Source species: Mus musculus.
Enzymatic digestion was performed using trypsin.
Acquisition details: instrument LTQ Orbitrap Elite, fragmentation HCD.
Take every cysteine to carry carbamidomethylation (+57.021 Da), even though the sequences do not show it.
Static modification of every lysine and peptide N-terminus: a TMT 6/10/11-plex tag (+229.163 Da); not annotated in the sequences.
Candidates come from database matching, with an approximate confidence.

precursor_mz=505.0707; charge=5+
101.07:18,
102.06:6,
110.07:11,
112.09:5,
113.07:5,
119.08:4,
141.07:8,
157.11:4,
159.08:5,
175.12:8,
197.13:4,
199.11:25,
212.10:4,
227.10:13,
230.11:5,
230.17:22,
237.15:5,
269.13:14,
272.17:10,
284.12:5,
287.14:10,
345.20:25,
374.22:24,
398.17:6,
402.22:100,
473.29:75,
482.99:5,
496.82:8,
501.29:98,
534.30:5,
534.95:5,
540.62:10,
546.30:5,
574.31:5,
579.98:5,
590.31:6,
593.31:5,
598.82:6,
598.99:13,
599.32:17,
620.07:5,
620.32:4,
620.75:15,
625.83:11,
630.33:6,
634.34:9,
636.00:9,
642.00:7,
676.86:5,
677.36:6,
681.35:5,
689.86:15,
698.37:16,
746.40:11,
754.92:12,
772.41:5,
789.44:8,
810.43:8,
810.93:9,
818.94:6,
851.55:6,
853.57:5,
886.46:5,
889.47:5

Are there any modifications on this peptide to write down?
No, nothing to report.

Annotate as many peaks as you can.
175.12 [y1]; 272.17 [y2]; 789.44 [y6]; 598.82 [y9 2+]; 634.34 [y10 2+]; 698.37 [y11 2+]; 754.92 [y12 2+]; 818.94 [y13 2+]; 546.30 [y13 3+]; 579.98 [y14 3+]; 598.99 [y15 3+]; 642.00 [y16 3+]; 345.20 [b1]; 402.22 [b2]; 501.29 [b3]; 157.11 [y1-H2O]; 574.31 [y4-NH3]; 772.41 [y6-NH3]; 886.46 [y7-NH3]; 590.31 [y9-NH3 2+]; 625.83 [y10-NH3 2+]; 689.86 [y11-NH3 2+]; 746.40 [y12-NH3 2+]; 810.43 [y13-NH3 2+]; 889.47 [y15-NH3 2+]; 374.22 [a2]; 473.29 [a3]; 141.07 [GT-H2O internal]; 159.08 [GT internal]; 197.13 [VP internal]; 199.11 [PT internal]; 212.10 [NP internal]; 227.10 [PE internal]; 230.11 [TQ internal]; 269.13 [GTQ-H2O internal]; 284.12 [PEG internal]; 287.14 [GTQ internal]; 101.07 [Imm-Q]; 102.06 [Imm-E]; 110.07 [Imm-H]; 112.09 [Imm-R-NH3]; 230.17 [whole tag]; 599.32 [y15 3+ isotope]; 810.93 [y13-NH3 2+ isotope]

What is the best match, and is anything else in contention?
DGVPEGTQLQAHRNPTYRPR
Match probability: 99%
Competing matches: none

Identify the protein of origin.
Y-box-binding protein 3 (Ybx3, Q9JKB3), residues 261 to 280.

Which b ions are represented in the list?
b1, b2 and b3.

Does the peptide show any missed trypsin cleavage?
The number of missed sites is 1: after R13.

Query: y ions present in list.
y1, y2, y6, y9, y10, y11, y12, y13, y14, y15 and y16.